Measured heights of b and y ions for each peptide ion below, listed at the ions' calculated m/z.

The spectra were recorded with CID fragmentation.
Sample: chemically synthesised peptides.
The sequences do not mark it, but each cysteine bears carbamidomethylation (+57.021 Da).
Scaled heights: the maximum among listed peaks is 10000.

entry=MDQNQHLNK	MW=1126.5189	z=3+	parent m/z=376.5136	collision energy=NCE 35
peak_mz	norm. int.	annotation
131.081	53	y2++
147.113	216	y1
247.075	1241	b2
256.153	60	y4++
261.156	205	y2
320.182	124	y5++
377.204	69	y6++
434.193	331	b7++
441.233	3115	y7++
489.176	67	b4
491.214	569	b8++
498.746	10000	y8++
511.299	363	y4
617.235	30	b5
639.357	103	y5
753.400	158	y6
754.294	38	b6
//

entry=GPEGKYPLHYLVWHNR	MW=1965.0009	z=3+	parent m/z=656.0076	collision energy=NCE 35
peak_mz	norm. int.	annotation
235.124	91	b5++
284.124	624	b3
289.162	306	y2
306.654	137	y4++
341.146	430	b4
356.188	410	y5++
365.182	232	b7++
426.221	1343	y3
469.241	870	b5
490.253	2539	b9++
494.262	1277	y7++
562.791	3328	y8++
571.785	3401	b10++
612.300	5879	y4
628.327	10000	b11++
632.304	2002	b6
667.859	1561	y10++
677.861	3711	b12++
711.369	3596	y5
749.391	3923	y11++
770.901	1396	b13++
813.439	995	y12++
824.453	3733	y6
839.430	2014	b14++
841.949	7612	y13++
842.441	7612	b8
896.452	1092	b15++
906.471	2013	y14++
954.997	309	y15++
979.500	747	b9
987.516	2355	y7
1124.575	446	y8
1142.563	123	b10
1237.659	20	y9
1334.712	90	y10
1354.715	51	b12
1540.795	40	b13
//

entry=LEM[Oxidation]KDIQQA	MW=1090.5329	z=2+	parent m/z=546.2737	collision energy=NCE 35
peak_mz	norm. int.	annotation
218.114	1827	y2
243.134	1658	b2
259.636	3	b4++
317.149	28	b5++
346.172	1022	y3
390.169	675	b3
425.210	529	y7++
437.721	856	b7++
459.256	279	y4
489.732	759	y8++
501.750	10000	b8++
518.264	555	b4
574.283	249	y5
633.291	497	b5
702.378	1050	y6
746.375	2642	b6
849.413	3684	y7
874.434	5059	b7
978.456	84	y8
1002.492	30	b8
//

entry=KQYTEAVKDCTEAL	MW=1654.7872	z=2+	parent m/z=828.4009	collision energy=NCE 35
peak_mz	norm. int.	annotation
257.161	173	b2
332.182	42	y3
418.695	20	y7++
420.224	564	b3
433.229	170	y4
468.229	542	y8++
521.272	730	b4
532.275	197	b9++
568.269	190	y10++
593.260	1287	y5
650.314	2529	b5
700.324	290	y12++
708.287	1368	y6
721.352	2769	b6
727.335	6318	b12++
762.854	10000	b13++
764.353	2189	y13++
820.420	9966	b7
836.382	4116	y7
935.450	2830	y8
948.515	3262	b8
1006.487	3333	y9
1063.542	2815	b9
1135.530	1873	y10
1223.573	752	b10
1236.578	2426	y11
1324.620	684	b11
1399.641	3667	y12
1453.663	134	b12
1527.700	972	y13
//

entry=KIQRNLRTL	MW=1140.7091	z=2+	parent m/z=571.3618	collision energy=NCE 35
peak_mz	norm. int.	annotation
233.150	616	y2
242.186	337	b2
320.698	121	b5++
370.245	57	b3
386.743	132	y6++
389.251	675	y3
450.772	1390	y7++
455.291	10000	b7++
502.335	1263	y4
505.815	3577	b8++
507.314	1355	y8++
526.346	1177	b4
616.378	1997	y5
640.389	789	b5
753.473	694	b6
772.479	380	y6
900.537	281	y7
909.574	56	b7
1013.621	28	y8
//

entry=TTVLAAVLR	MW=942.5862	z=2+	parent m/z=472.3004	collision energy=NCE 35
peak_mz	norm. int.	annotation
175.119	2664	y1
203.103	3359	b2
265.176	28	y5++
288.203	2158	y2
302.171	2158	b3
321.719	60	y6++
371.253	2581	y7++
387.271	3713	y3
415.255	3721	b4
421.777	302	y8++
458.309	7349	y4
486.292	1600	b5
529.346	8164	y5
557.329	1296	b6
642.430	8159	y6
656.398	1268	b7
741.498	10000	y7
769.482	763	b8
842.546	155	y8
//

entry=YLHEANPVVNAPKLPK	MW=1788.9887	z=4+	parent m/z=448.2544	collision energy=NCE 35
peak_mz	norm. int.	annotation
147.113	76	y1
162.453	9	y4+++
179.128	7	y3++
218.483	16	y6+++
243.176	46	y4++
244.166	172	y2
256.497	18	y7+++
272.132	61	b4++
277.155	144	b2
289.520	70	y8+++
291.702	66	y5++
307.650	86	b5++
322.543	63	y9+++
327.221	67	y6++
354.894	10000	y10+++
357.250	212	y3
364.672	905	b6++
384.242	307	y7++
392.908	295	y11+++
413.198	1151	b7++
414.214	796	b3
416.587	208	y12+++
433.777	7007	y8++
462.732	685	b8++
478.589	129	b13+++
483.311	1324	y9++
485.345	139	y4
505.288	829	y14+++
512.267	149	b9++
516.284	278	b14+++
531.837	6455	y10++
542.982	522	y15+++
543.256	522	b4
548.635	223	b15+++
569.288	188	b10++
582.397	257	y5
588.859	371	y11++
604.807	72	b11++
614.293	1002	b5
624.377	121	y12++
653.333	204	b12++
653.434	204	y6
688.898	57	y13++
717.380	20	b13++
728.336	1744	b6
757.428	29	y14++
767.477	180	y7
773.922	80	b14++
825.389	53	b7
866.546	115	y8
924.457	22	b8
965.614	14	y9
1137.569	2	b10
//

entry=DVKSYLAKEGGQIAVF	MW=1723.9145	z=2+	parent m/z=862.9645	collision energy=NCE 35
peak_mz	norm. int.	annotation
265.155	50	y2
336.192	47	y3
343.198	195	b3
430.230	347	b4
449.276	134	y4
453.258	113	b8++
510.280	88	y10++
546.290	95	b10++
577.334	126	y5
593.293	730	b5
634.356	170	y6
638.830	515	b12++
648.353	85	y12++
691.377	245	y7
695.372	1633	b13++
706.377	2039	b6
730.891	4421	b14++
755.917	1721	y14++
777.414	2593	b7
780.425	10000	b15++
805.451	2496	y15++
820.420	714	y8
905.509	1182	b8
948.515	1403	y9
1019.552	1632	y10
1034.552	880	b9
1091.573	583	b10
1132.636	999	y11
1148.595	454	b11
1276.653	640	b12
1295.699	589	y12
1382.731	836	y13
1389.737	435	b13
1460.774	239	b14
1510.826	17	y14
1559.843	19	b15
//

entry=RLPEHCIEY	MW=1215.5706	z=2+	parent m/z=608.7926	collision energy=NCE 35
peak_mz	norm. int.	annotation
182.081	68	y1
270.192	318	b2
311.124	157	y2
317.177	277	b5++
367.245	46	b3
397.192	3140	b6++
424.208	140	y3
453.734	2196	b7++
474.200	14	y7++
496.288	811	b4
518.256	10000	b8++
530.742	7	y8++
584.238	405	y4
633.347	1610	b5
721.297	418	y5
793.377	788	b6
850.340	32	y6
906.461	1576	b7
947.393	424	y7
1035.504	108	b8
1060.477	30	y8
//